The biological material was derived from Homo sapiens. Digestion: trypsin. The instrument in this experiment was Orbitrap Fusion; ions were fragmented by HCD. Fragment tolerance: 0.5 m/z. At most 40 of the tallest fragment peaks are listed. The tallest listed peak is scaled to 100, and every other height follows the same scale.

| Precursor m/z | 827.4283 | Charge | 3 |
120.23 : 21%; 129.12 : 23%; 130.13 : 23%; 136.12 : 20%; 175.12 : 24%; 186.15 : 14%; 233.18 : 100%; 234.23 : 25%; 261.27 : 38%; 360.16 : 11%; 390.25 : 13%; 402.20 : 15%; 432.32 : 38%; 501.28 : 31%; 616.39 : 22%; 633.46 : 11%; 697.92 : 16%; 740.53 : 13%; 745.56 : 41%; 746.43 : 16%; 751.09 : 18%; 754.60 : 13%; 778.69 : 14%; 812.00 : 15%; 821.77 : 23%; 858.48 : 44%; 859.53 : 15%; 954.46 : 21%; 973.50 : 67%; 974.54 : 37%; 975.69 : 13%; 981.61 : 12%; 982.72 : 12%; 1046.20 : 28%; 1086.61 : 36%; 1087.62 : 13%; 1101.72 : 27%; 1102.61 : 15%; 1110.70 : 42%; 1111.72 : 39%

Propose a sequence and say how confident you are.
FIEENKEKFTQLDLEDVQVR
Assignment confidence: 99%
Other contenders: -

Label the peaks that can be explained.
  175.12 y1
  402.20 y3
  501.28 y4
  616.39 y5
  858.48 y7
  973.50 y8
  1086.61 y9
  1046.20 y17++
  1110.70 y18++
  778.69 y19+++
  261.27 b2
  390.25 b3
  754.60 b12++
  812.00 b13++
  1101.72 y18-H2O++
  233.18 a2
  697.92 b11++ or y17+++
  745.56 y6 or b12-H2O++
  981.61 y16++ or b16-H2O++
  821.77 precursor-H2O+++
  859.53 y7 isotope
  974.54 y8 isotope
  1087.62 y9 isotope

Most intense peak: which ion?
The ion observed at m/z 233.18 is a2. It represents the first 2 residues (FI), charge 1+, minus CO.